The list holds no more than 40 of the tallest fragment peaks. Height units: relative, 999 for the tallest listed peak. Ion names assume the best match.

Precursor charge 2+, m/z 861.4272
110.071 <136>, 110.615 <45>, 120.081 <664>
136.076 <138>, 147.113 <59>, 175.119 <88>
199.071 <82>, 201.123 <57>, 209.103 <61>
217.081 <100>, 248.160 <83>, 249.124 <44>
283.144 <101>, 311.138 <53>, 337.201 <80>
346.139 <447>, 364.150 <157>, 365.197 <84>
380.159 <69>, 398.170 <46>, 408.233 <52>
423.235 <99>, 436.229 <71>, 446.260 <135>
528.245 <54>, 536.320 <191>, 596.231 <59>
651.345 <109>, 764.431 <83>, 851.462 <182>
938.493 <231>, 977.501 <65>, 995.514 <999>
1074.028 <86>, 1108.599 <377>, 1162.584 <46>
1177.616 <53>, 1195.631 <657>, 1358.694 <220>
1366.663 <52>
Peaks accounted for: Imm-F = 120.081, Imm-Y = 136.076, y1 = 175.119, b2-H2O = 199.071, int. SL = 201.123, b2 = 217.081, int. TF = 249.124, int. FY-CO = 283.144, int. FY = 311.138, b3-H2O = 346.139, b3 = 364.150, int. FYS-H2O = 380.159, int. FYS = 398.170, y3 = 423.235, y4 = 536.320, b5-H2O = 596.231, y5 = 651.345, y6 = 764.431, y7 = 851.462, y8 = 938.493, y9-H2O = 977.501, y9 = 995.514, y10 = 1108.599, y11-H2O = 1177.616, y11 = 1195.631, y12 = 1358.694
Top hit: DTFYSLGSSLDITFR
Posterior probability: 0.99
Close rivals: -
PTMs: none; Monoisotopic mass: 1720.8308 Da; Error: +5.2 ppm; Share of listed intensity explained: 84%; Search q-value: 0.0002; From protein: Mannan-binding lectin serine protease 2 (MASP2, O00187); Position in protein: 104-118; Precursor neutral mass: 1720.840 Da; Order not shown by the fragments: D1-T2, T13-F14

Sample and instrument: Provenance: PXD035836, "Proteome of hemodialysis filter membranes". Sample from Homo sapiens. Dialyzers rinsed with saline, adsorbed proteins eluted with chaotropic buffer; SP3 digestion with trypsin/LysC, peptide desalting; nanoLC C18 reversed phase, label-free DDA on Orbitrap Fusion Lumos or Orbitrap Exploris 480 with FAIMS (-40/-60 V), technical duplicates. Experimental condition: material: hemodialysis membrane eluate; clinical group: end stage renal disease; treatment: hemodialysis; extract: chaotropic buffer elution; time: day 9; method: Orbitrap Exploris 480 with FAIMS. Proteolysis: trypsin. Peptide fragmentation: HCD.